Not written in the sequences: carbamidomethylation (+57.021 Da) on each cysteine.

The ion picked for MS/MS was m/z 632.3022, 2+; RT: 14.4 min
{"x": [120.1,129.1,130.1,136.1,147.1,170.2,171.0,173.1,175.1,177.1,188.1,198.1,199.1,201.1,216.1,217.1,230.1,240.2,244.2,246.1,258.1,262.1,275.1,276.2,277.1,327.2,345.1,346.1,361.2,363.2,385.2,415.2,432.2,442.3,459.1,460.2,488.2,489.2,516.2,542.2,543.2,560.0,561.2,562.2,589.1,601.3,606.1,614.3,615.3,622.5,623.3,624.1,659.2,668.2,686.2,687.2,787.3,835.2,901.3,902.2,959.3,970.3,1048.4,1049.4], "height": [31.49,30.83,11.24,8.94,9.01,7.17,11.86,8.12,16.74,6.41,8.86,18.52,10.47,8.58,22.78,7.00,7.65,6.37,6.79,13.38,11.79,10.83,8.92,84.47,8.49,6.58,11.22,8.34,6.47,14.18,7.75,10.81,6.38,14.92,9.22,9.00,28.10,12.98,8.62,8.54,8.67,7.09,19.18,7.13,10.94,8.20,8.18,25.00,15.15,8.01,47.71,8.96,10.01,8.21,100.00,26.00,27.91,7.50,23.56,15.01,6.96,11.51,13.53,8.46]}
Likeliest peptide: QSFNTPTPDTR
Conf.: secure, 99%
Other contenders: nothing close
Calculated monoisotopic mass: 1262.5891 Da; Explained intensity: 59%; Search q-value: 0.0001; Order taken from the database: Q1-S2, P8-D9
Marked peaks: 175.1 y1, 276.2 y2, 488.2 y4, 589.1 y5, 686.2 y6, 787.3 y7, 901.3 y8, 1048.4 y9, 216.1 b2, 363.2 b3, 258.1 y2-H2O, 385.2 y7-H2O²⁺, 198.1 b2-H2O, 345.1 b3-H2O, 459.1 b4-H2O, 561.2 b5-NH3, 970.3 b9-H2O, 188.1 a2, 623.3 precursor-H2O²⁺, 120.1 immonium F, 562.2 b5-NH3+i, 687.2 y6+i, 902.2 y8+i, 1049.4 y9+i

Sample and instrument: Species listed for the study: Drosophila melanogaster and Homo sapiens. Enzymatic digestion was performed using trypsin. Acquisition was done on Orbitrap Fusion. Fragment m/z values are accurate only to about 0.5.